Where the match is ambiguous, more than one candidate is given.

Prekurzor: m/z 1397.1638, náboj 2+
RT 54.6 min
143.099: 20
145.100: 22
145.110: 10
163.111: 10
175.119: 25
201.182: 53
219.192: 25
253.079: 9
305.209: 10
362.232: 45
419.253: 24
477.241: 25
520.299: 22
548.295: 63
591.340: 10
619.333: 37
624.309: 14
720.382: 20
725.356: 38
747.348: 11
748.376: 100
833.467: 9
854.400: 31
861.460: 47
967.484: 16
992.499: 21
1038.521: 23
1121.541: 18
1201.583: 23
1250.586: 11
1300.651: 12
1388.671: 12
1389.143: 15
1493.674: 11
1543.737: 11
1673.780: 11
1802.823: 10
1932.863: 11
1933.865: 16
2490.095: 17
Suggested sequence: [+304.2054]-GGEAEIMEENEVYAIETFGSTGR (confidence 99%)
Mods: an iTRAQ 8-plex tag on the N-terminus
Elemental formula: C112[13C]7H185N30[15N]O44S
Intensity explained: 74%
Cleavages seen: 18 of 22
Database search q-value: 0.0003
Order not shown by the fragments: N10-E11, G19-G22
Fragment ions: b5 at 748.376; b3 at 548.295; b6 at 861.460; b1 at 362.232; y7 at 725.356; b4 at 619.333; y8 at 854.400; y1 at 175.119; y5 at 477.241; b2 at 419.253; y11 at 1201.583; y10 at 1038.521; a3 at 520.299; b7 at 992.499; a5 at 720.382; b8 at 1121.541; y17 M+1 at 1933.865; y9 at 967.484; y6 at 624.309; y12 at 1300.651; y14 at 1543.737; b11 at 1493.674; y17 at 1932.863; b9 at 1250.586; a4 at 591.340; a6 at 833.467

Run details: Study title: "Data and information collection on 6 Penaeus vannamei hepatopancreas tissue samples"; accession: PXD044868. The sample was sourced from Penaeus vannamei. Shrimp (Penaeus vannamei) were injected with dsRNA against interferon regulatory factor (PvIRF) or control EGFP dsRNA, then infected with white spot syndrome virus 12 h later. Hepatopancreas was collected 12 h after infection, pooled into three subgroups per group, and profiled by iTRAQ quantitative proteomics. Sample conditions: material: hepatopancreas; treatment: white spot syndrome virus infection; time: 12 h post infection. Enzyme used for proteolysis: trypsin. Instrument = Q Exactive HF.